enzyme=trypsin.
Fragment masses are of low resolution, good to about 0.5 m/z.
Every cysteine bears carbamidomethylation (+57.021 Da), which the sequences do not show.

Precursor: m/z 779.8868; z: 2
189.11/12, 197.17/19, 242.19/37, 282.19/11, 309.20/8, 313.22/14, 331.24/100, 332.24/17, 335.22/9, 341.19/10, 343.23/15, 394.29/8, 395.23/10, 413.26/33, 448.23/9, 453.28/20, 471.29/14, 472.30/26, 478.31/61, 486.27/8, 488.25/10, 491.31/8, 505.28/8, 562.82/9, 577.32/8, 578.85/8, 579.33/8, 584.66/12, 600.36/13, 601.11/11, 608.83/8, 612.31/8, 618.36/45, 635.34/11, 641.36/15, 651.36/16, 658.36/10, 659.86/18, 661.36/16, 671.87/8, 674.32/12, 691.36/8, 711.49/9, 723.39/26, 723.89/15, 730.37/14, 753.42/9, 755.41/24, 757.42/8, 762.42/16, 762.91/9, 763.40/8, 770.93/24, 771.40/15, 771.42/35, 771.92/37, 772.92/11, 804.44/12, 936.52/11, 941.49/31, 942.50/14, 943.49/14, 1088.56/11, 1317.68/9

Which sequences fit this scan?
#1 LQTQFWNYFPSK (very strong, 99%)

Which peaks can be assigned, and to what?
y3	331.24
y4	478.31
b5	618.36
b2	242.19
y7	941.49
y11 2+	723.39
y6	755.41
precursor-H2O 2+	770.93
b4-H2O	453.28
y5	641.36
b3	343.23
b4	471.29
y3-H2O	313.22
y7 isotope	942.50
b5-H2O	600.36
b6	804.44
y8	1088.56
y10	1317.68
y9 2+	608.83

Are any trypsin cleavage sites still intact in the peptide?
Missed cleavages: none.

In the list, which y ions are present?
y3, y4, y5, y6, y7, y8, y9, y10 and y11.

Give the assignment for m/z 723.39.
That's y11 2+ at m/z 723.39, in other words the last 11 residues (QTQFWNYFPSK), charge 2+.

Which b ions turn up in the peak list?
b2, b3, b4, b5 and b6.